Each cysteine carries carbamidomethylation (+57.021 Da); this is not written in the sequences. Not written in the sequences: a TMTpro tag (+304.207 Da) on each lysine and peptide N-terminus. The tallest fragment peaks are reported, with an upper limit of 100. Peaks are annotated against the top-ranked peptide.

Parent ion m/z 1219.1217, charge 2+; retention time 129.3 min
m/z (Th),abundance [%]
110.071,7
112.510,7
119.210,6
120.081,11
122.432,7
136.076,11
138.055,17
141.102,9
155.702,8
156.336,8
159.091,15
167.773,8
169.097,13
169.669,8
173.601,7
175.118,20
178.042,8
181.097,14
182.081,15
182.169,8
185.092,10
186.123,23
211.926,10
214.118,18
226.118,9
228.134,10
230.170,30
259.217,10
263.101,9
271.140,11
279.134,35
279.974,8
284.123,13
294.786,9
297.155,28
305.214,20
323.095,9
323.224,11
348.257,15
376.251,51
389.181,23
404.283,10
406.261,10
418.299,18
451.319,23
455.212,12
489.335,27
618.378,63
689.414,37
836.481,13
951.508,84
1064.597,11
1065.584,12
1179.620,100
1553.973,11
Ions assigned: 182.081 -> y1 +Y | 279.134 -> y2 +P | 376.251 -> b1 +A | 489.335 -> b2 +L | 618.378 -> b3 +E | 689.414 -> b4 +A | 836.481 -> b5 +F | 951.508 -> b6 +D | 1064.597 -> b7 +L | 1179.620 -> b8 +D | 389.181 -> y3-H2O | 348.257 -> a1 | 141.102 -> PA-CO internal | 169.097 -> PA internal | 186.123 -> VN-CO internal | 214.118 -> VN internal | 226.118 -> QP internal | 228.134 -> VQ internal | 263.101 -> FD internal | 271.140 -> GVN internal | 284.123 -> DPA internal | 297.155 -> PAQ internal | 120.081 -> Imm-F | 136.076 -> Imm-Y | 159.091 -> Imm-W | 305.214 -> tag ion
Possible peptides:
#1 ALEAFDLDPAQWGVNVQPY [99%]
PTMs: only the fixed ones
Formula: C107[13C]7H166N24[15N]2O33
Monoisotopic mass: 2436.2286 Da
Explained intensity: 67%
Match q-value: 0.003
Source protein: Serine hydroxymethyltransferase, mitochondrial (Shmt2, Q9CZN7)
Location: 123-141
Protein's organism: Mus musculus
Precursor neutral mass: 2436.229 Da

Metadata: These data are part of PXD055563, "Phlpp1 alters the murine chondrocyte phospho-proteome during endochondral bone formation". The sample was sourced from Mus musculus. Experimental condition: material: chondrocytes; extract: total protein (unenriched); fraction: 05. Digestion of the proteins employed trypsin. For these measurements the instrument was Orbitrap Fusion Lumos.